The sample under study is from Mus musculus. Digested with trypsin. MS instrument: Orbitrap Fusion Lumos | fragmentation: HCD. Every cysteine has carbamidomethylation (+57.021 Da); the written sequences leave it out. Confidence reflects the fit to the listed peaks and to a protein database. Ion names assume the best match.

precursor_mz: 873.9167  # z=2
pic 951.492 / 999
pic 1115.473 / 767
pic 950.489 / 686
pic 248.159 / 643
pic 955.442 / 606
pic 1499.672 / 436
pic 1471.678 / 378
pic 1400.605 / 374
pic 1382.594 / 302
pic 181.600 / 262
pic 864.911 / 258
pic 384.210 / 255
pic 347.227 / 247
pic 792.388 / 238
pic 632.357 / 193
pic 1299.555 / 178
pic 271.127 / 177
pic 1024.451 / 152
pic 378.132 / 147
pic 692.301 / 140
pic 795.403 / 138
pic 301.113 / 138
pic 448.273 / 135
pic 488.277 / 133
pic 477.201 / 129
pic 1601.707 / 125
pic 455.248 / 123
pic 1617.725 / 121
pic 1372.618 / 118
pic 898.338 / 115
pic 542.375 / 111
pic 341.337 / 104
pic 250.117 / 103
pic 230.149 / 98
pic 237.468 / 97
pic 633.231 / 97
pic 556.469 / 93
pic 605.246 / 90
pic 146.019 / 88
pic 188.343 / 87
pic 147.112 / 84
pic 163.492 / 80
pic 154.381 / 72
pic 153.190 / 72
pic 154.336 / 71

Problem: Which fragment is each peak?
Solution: 147.112 is y1 +K | 248.159 is y2 +T | 347.227 is y3 +V | 448.273 is y4 +T | 632.357 is y6 +PS | 792.388 is y7 +C | 795.403 is y14^2 | 271.127 is b2 +[Formyl]-EL | 384.210 is b3 +L | 455.248 is b4 +A | 955.442 is b8 | 1115.473 is b9 +C | 1299.555 is b11 +PS | 1400.605 is b12 +T | 1499.672 is b13 +V | 230.149 is y2-H2O | 1382.594 is b12-H2O | 1471.678 is a13 | 864.911 is p-H2O^2

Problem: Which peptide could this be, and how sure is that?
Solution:
  [Formyl]-ELLANRDDCPSTVTK | high, 90%

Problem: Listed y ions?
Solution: y1, y2, y3, y4, y6, y7 and y14.

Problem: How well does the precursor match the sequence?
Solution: The error is -3.8 ppm, given a calculated m/z of 873.9200.